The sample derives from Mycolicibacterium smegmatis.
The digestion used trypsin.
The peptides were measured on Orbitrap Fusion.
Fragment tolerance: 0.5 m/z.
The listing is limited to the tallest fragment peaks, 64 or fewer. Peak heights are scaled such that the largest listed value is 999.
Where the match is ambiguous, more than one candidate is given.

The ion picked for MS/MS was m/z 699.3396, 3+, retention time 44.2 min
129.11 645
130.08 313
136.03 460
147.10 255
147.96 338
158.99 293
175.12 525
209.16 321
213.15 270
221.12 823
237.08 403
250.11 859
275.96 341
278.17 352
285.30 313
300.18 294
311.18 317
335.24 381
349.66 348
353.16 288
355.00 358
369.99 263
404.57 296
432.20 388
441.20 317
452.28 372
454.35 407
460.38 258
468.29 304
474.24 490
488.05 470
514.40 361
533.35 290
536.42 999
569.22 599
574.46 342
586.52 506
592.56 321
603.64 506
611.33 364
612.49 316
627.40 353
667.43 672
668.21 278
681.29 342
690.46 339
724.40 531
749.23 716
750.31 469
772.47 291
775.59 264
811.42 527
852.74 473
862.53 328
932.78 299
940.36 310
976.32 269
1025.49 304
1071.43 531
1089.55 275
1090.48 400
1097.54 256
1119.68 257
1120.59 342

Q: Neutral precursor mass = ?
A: Neutral mass = 3 × (m/z − 1.00728) = 2094.997 Da.

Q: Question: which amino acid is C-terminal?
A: Arginine, written R.

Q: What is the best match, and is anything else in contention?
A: SQHVLDTDEPYLEHSGLR
Estimated confidence: almost certain, 99%
Alternatives: none found

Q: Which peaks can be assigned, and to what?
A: 136.03 (imm(Y)), 175.12 (y1), 353.16 (b3), 432.20 (y4), 452.28 (b4), 536.42 (y9^2+), 569.22 (y5), 811.42 (y7), 1025.49 (b9), 1071.43 (y9)